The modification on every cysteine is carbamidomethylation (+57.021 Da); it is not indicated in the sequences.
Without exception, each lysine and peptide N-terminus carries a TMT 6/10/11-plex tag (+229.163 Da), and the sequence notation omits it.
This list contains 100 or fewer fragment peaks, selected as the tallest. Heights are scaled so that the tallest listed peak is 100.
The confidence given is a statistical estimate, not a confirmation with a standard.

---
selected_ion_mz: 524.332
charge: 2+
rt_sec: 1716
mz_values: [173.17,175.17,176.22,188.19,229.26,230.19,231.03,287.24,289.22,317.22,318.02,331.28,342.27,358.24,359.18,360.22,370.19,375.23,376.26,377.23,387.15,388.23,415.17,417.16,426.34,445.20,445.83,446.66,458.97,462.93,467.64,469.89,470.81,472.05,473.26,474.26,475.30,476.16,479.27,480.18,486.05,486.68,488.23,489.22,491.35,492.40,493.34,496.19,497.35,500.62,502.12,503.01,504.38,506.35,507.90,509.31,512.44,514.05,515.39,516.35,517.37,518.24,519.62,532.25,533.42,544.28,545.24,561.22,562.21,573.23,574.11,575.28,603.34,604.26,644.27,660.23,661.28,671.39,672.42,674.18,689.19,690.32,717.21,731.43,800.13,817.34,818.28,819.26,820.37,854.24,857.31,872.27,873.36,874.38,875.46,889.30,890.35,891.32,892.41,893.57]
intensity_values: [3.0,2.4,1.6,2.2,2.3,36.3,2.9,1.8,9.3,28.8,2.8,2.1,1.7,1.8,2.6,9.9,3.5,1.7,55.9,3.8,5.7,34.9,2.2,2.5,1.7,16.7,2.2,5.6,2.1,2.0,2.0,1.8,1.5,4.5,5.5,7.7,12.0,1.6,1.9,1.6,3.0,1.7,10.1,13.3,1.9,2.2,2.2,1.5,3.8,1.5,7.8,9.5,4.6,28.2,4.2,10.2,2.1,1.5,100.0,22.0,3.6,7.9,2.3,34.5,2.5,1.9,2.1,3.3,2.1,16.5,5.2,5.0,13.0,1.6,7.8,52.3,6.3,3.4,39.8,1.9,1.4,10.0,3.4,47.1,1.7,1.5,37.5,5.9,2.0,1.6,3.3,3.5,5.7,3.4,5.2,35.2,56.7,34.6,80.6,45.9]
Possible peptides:
#1 SAGAGVK: very high
Mods: only the fixed ones
Theoretical neutral mass: 1046.6490 Da
Explained intensity: 45%
Cleavages seen: 6 of 6
Observed mass: 1046.649 Da
Residues the ladder does not order: none
Ions assigned: 376.26 -> y1, 475.30 -> y2, 532.25 -> y3, 603.34 -> y4, 660.23 -> y5, 731.43 -> y6, 317.22 -> b1, 388.23 -> b2, 445.20 -> b3, 573.23 -> b5, 672.42 -> b6, 359.18 -> y1-NH3, 370.19 -> b2-H2O, 289.22 -> a1, 360.22 -> a2, 417.16 -> a3, 488.23 -> a4, 515.39 -> parent-H2O²⁺, 377.23 -> y1 13C, 476.16 -> y2 13C, 533.42 -> y3 13C, 574.11 -> b5 13C, 604.26 -> y4 13C, 661.28 -> y5 13C

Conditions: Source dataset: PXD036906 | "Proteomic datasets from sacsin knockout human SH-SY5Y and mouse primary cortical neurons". Species: Mus musculus. The digest was prepared with trypsin. The fragments were produced by CID. Expect fragment mass errors of up to 0.5 m/z.